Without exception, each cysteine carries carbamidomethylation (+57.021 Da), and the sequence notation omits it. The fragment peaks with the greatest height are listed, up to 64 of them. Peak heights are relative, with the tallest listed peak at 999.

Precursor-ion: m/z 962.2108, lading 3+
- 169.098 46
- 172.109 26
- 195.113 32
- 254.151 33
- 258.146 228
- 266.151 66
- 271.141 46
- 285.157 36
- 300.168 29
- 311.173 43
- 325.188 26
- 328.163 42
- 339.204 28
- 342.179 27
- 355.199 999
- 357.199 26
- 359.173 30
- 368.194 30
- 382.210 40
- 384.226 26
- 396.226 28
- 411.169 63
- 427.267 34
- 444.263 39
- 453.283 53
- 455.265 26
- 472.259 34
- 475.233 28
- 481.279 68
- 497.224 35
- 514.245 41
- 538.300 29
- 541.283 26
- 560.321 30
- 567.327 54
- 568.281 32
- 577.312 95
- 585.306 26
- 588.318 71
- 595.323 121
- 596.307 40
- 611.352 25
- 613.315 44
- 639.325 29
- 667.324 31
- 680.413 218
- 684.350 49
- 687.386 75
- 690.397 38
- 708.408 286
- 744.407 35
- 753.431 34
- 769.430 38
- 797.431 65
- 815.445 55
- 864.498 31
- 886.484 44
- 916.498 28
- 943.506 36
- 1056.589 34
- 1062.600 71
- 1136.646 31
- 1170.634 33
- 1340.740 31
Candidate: AAQFGLVGAAGLGGLGVGGLGVPGVGGLGGIPPAA (fairly confident)
Mods: none
Calculated mass: 2883.5971 Da
Error: +4.7 ppm
Backbone bonds with an ion: 14 of 34
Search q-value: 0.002
Source protein: Elastin (ELN, P15502)
Protein's organism: Homo sapiens
Neutral mass: 2883.611 Da
Order not shown by the fragments: A1-Q3, F4-G5, L15-G16, V17-V22, P23-I31, P33-A35
Peak labels: [(258.146, "y3 +PAA"), (355.199, "y4 +P"), (1062.600, "y13"), (271.141, "b3 +AAQ"), (475.233, "b5 +FG"), (588.318, "b6 +L"), (687.386, "b7 +V"), (744.407, "b8 +G"), (815.445, "b9 +A"), (886.484, "b10 +A"), (943.506, "b11 +G"), (1056.589, "b12 +L"), (1170.634, "b14 +GG"), (1340.740, "b16 +LG"), (797.431, "b9-H2O"), (560.321, "a6"), (169.098, "PA internal"), (195.113, "PP internal"), (254.151, "GVP internal"), (266.151, "PPA internal"), (285.157, "GLGG internal"), (311.173, "GVPG internal"), (325.188, "GGIP internal"), (368.194, "PGVGG internal"), (481.279, "PGVGGL internal")]

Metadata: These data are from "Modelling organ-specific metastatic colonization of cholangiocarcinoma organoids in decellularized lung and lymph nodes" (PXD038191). The specimen is from Homo sapiens. Conditions of this sample: material: decellularized lung tissue. Proteins were proteolysed with trypsin. Spectra from Orbitrap Fusion Lumos, fragmentation method HCD.